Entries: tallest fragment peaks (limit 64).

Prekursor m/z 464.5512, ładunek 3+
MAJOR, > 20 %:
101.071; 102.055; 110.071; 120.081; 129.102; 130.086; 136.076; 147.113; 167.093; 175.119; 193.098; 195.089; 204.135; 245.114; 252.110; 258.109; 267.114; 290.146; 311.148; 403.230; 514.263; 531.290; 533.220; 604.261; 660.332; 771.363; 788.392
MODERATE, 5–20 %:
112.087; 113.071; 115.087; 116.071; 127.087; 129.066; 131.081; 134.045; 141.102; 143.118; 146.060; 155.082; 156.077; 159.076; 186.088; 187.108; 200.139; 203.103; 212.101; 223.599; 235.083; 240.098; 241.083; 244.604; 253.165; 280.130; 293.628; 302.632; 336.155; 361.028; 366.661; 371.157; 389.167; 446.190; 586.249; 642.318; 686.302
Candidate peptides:
1. NHHGSAQEQLRD - 99%
Modifications: none
Chemical formula: C55H86N22O21
Theoretical neutral mass: 1390.6338 Da
Explained intensity: 60%
Cleavages seen: 10 of 11
Specificity: one end was not made by the enzyme
Residues the ladder does not order: N1-H2
Ions assigned: 134.045 [y1], 290.146 [y2], 403.230 [y3], 531.290 [y4], 660.332 [y5], 788.392 [y6], 252.110 [b2], 389.167 [b3], 195.089 [b3²⁺], 446.190 [b4], 223.599 [b4²⁺], 533.220 [b5], 267.114 [b5²⁺], 604.261 [b6], 302.632 [b6²⁺], 366.661 [b7²⁺], 514.263 [y4-NH3], 642.318 [y5-H2O], 771.363 [y6-NH3], 235.083 [b2-NH3], 371.157 [b3-H2O], 258.109 [b5-H2O²⁺], 586.249 [b6-H2O], 293.628 [b6-H2O²⁺], 131.081 [int SA-CO], 159.076 [int SA], 101.071 [imm(Q)], 102.055 [imm(E)], 110.071 [imm(H)], 112.087 [imm(R-NH3)]

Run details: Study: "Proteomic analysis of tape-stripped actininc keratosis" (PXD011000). organism=Homo sapiens. Experimental condition: material: skin stratum corneum (tape strip); clinical group: normal skin. The sample was digested using trypsin. MS instrument: Q Exactive | fragmentation: HCD.